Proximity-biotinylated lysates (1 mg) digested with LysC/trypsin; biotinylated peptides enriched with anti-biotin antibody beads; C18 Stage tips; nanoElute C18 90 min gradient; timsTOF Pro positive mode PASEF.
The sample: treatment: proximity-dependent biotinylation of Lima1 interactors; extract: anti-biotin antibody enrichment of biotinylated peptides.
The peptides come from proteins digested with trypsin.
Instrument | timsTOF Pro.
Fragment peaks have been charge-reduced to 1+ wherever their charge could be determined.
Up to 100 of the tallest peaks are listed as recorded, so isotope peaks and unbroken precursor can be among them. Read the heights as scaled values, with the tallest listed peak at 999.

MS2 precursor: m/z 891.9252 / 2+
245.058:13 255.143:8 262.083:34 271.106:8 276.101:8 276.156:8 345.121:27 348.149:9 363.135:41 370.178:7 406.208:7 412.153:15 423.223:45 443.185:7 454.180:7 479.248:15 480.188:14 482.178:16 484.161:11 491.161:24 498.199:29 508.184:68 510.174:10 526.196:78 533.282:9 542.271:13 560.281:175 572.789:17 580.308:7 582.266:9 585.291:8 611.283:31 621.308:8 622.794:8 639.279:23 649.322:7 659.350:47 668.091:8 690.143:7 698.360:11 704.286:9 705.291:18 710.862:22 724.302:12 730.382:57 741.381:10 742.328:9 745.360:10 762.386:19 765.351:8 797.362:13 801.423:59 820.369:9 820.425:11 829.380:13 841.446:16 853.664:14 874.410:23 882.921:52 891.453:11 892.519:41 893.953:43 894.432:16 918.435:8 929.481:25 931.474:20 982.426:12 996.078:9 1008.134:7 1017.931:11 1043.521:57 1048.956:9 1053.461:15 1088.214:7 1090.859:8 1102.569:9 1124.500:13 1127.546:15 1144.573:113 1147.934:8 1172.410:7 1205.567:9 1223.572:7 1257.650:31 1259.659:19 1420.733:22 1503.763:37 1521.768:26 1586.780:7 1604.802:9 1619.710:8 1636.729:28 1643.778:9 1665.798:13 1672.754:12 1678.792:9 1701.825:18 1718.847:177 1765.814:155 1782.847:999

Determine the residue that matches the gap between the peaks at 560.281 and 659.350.
The match is valine (V): gap 99.069, residue mass 99.068.

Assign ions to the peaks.
245.058 b2-NH3, 262.083 b2, 276.156 y2, 345.121 b3-H2O, 363.135 b3, 412.153 internal-M[+15.9949]TY, 423.223 y3, 479.248 internal-TYIT, 498.199 a4, 508.184 b4-H2O, 526.196 b4, 542.271 y4-H2O, 560.281 y4, 572.789 y10(2+), 611.283 a5, 639.279 b5, 659.350 y5, 710.862 y12(2+), 730.382 y6, 801.423 y7, 882.921 p-H2O(2+), 918.435 b8-CH4SO, 929.481 y8, 982.426 b8, 1043.521 y9, 1053.461 b9, 1124.500 b10, 1127.546 y10-NH3, 1144.573 y10, 1205.567 b11-H2O, 1223.572 b11, 1257.650 y11, 1420.733 y12, 1503.763 y13-H2O, 1521.768 y13, 1604.802 y14-CH4SO, 1619.710 b14-NH3, 1636.729 b14, 1782.847 p

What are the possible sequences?
NM[+15.9949]TYITNQAAVHFEK [confident, 99%]

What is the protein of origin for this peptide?
Stress-induced-phosphoprotein 1 (Stip1, Q60864), residues 258 to 272.

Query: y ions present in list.
y2, y3, y4, y5, y6, y7, y8, y9, y10, y11, y12 and y13.

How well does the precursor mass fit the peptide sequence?
The calculated m/z comes out at 891.9276, for an error of -2.7 ppm.

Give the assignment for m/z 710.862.
That peak, m/z 710.862, is y12(2+): the last 12 residues (YITNQAAVHFEK), charge 2+.